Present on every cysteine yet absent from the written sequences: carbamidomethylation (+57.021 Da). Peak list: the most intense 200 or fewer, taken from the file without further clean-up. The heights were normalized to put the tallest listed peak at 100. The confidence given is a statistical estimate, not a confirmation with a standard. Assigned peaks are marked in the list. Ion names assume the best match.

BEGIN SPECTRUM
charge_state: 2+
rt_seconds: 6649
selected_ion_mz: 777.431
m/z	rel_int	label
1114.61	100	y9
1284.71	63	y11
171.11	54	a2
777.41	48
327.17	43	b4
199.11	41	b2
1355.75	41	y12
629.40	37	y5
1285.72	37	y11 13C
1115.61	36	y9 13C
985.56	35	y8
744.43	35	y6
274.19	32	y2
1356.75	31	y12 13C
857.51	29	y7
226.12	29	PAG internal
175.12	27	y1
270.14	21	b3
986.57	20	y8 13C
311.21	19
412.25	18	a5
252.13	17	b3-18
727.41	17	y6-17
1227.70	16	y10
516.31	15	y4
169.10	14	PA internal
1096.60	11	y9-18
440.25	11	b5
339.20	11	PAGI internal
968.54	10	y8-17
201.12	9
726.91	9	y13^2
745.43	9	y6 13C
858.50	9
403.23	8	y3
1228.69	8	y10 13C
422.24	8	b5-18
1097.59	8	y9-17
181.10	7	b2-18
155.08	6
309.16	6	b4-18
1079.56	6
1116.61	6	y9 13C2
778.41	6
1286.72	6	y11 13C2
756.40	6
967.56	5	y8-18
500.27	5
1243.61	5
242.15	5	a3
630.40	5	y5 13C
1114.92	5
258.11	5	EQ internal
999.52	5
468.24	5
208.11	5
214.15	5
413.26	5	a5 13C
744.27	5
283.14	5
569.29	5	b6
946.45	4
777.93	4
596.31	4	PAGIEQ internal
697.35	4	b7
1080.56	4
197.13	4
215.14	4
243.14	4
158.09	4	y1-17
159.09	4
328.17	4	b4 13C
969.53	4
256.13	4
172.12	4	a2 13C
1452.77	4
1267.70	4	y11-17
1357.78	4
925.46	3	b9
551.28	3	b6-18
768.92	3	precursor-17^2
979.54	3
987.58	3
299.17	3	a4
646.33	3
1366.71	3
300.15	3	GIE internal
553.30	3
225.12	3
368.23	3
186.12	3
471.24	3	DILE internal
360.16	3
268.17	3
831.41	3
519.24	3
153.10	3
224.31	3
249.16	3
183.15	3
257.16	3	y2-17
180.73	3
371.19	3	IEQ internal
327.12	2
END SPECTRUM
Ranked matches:
1. TPAGIEQIDILEVR (99%)
PTMs: none; Elemental formula: C68H116N18O23; Monoisotopic mass: 1552.8461 Da; Share of listed intensity explained: 80%; Bond coverage: 13 of 13; From protein: Transcription elongation factor GreB (greB, Q1LQ31); Location: 168-181; Taxon: Cupriavidus metallidurans; Neutral mass: 1552.847 Da; Residues whose order the peaks leave open: none

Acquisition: Species sampled: Cupriavidus metallidurans CH34. Sample details: medium: Tris-buffered mineral salt medium with sodium gluconate. The peptides result from digestion with trypsin. Setup: Orbitrap Exploris 480, HCD.